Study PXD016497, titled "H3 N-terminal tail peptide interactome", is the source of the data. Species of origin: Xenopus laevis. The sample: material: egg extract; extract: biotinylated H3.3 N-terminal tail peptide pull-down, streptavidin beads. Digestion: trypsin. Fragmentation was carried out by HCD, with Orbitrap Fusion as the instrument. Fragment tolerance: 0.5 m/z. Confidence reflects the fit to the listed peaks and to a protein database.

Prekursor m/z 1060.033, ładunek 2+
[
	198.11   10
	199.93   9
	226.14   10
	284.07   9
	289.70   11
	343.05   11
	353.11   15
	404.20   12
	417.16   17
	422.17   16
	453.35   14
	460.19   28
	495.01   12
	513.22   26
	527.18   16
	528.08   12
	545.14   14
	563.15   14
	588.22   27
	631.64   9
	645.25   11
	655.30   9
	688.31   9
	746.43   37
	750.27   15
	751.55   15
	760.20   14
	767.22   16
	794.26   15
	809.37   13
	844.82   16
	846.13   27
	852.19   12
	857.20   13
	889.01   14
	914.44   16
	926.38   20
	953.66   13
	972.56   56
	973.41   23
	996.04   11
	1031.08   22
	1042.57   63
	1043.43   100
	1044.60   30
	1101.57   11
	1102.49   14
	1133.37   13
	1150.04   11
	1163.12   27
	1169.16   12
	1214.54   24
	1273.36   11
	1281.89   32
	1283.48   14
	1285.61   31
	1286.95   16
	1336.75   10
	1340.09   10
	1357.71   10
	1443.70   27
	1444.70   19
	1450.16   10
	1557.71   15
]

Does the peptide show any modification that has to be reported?
None to report.

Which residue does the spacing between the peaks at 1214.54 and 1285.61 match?
Spacing 71.07 -> alanine (A), residue mass 71.04.

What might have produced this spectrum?
EAQSFISAAIEPETGKPSEK [99%]

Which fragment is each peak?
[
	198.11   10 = unknown
	199.93   9 = unknown
	226.14   10 = unknown
	284.07   9 = unknown
	289.70   11 = unknown
	343.05   11 = unknown
	353.11   15 = unknown
	404.20   12 = unknown
	417.16   17 = unknown
	422.17   16 = unknown
	453.35   14 = unknown
	460.19   28 = y4
	495.01   12 = unknown
	513.22   26 = unknown
	527.18   16 = unknown
	528.08   12 = unknown
	545.14   14 = b5-H2O
	563.15   14 = b5
	588.22   27 = y5
	631.64   9 = unknown
	645.25   11 = y6
	655.30   9 = unknown
	688.31   9 = unknown
	746.43   37 = y7
	750.27   15 = unknown
	751.55   15 = unknown
	760.20   14 = unknown
	767.22   16 = unknown
	794.26   15 = unknown
	809.37   13 = unknown
	844.82   16 = unknown
	846.13   27 = unknown
	852.19   12 = unknown
	857.20   13 = unknown
	889.01   14 = unknown
	914.44   16 = unknown
	926.38   20 = unknown
	953.66   13 = unknown
	972.56   56 = y9
	973.41   23 = y9 M+1
	996.04   11 = unknown
	1031.08   22 = unknown
	1042.57   63 = unknown
	1043.43   100 = unknown
	1044.60   30 = unknown
	1101.57   11 = y10
	1102.49   14 = unknown
	1133.37   13 = unknown
	1150.04   11 = unknown
	1163.12   27 = unknown
	1169.16   12 = unknown
	1214.54   24 = y11
	1273.36   11 = unknown
	1281.89   32 = unknown
	1283.48   14 = unknown
	1285.61   31 = y12
	1286.95   16 = unknown
	1336.75   10 = unknown
	1340.09   10 = unknown
	1357.71   10 = unknown
	1443.70   27 = y14
	1444.70   19 = y14 M+1
	1450.16   10 = unknown
	1557.71   15 = unknown
]

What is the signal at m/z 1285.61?
m/z 1285.61 is assigned as y12, that is, the last 12 residues (AIEPETGKPSEK), charge 1+.

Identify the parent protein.
Splicing regulatory glutamine/lysine-rich protein 1 (LOC108707282, A0A1L8HRJ3), residues 301 to 320.